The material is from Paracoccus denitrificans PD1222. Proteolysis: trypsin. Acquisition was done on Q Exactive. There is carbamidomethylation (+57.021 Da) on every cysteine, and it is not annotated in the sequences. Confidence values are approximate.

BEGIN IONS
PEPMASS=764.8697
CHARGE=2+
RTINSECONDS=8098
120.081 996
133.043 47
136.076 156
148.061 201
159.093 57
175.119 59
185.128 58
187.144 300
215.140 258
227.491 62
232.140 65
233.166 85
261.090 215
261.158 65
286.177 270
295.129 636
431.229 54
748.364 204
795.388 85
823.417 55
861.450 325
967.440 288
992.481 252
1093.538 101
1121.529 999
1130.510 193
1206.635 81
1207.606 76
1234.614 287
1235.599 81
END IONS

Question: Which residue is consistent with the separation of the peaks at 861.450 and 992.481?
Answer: Difference 131.031, in line with methionine (M) (residue mass 131.040).

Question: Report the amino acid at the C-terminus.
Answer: Glutamate [E].

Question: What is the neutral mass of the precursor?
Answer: 1527.725 Da [(m/z − 1.00728) × 2].

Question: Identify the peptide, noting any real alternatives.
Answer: DRYEALLMEIFE 99%

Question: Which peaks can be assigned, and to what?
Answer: 120.08 [Imm-F] | 136.08 [Imm-Y] | 148.06 [y1] | 185.13 [int(AL)] | 233.17 [int(IF-28)] | 261.09 [int(ME)] | 261.16 [int(IF)] | 295.13 [y2] | 431.23 [b7^2] | 748.36 [b6] | 861.45 [b7] | 992.48 [b8] | 1093.54 [a9] | 1121.53 [b9] | 1234.61 [b10]

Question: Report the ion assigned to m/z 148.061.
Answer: What appears at m/z 148.061 is y1, namely the last residue (E), charge 1+.

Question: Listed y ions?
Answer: y1 and y2.

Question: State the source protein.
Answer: Multisubunit potassium/proton antiporter, PhaE subunit (Pden_1286, A1B1J7), residues 151 to 162.